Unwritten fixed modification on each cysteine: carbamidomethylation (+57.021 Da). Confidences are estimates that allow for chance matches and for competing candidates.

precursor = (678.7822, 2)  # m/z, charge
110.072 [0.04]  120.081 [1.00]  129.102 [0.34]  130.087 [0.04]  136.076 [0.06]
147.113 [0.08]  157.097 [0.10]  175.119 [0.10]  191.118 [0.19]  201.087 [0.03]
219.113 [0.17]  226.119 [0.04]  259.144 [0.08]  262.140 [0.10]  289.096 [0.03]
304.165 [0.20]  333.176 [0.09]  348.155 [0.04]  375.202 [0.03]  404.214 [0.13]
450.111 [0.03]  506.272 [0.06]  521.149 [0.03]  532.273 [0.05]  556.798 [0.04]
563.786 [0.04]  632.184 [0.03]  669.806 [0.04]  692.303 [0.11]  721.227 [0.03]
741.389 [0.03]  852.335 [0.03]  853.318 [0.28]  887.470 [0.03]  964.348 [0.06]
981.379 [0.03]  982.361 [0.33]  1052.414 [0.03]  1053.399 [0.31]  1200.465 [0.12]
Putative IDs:
  GVFAECCQ(+0.98)AADK, long shot
Measured neutral mass: 1355.550 Da
Fragment ions: 120.081: immonium F, 129.102: a2, 982.361: y8, 1053.399: y9, 853.318: y7, 304.165: b3, 191.118: FA-CO internal, 219.113: FA internal, 404.214: y4, 1200.465: y10, 157.097: b2, 262.140: y2, 333.176: y3, 147.113: y1, 964.348: y8-H2O, 130.087: y1-NH3, 348.155: FAE internal, 450.111: ECC internal, 201.087: AE internal, 375.202: b4, 521.149: AECC internal

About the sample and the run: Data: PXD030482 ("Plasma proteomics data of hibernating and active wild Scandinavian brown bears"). Material from Ursus arctos arctos was analysed. Experimental condition: material: blood plasma (EDTA); extract: 50K MWCO filter permeate. Digestion enzyme: trypsin. How were the spectra acquired? On Q Exactive HF, using HCD.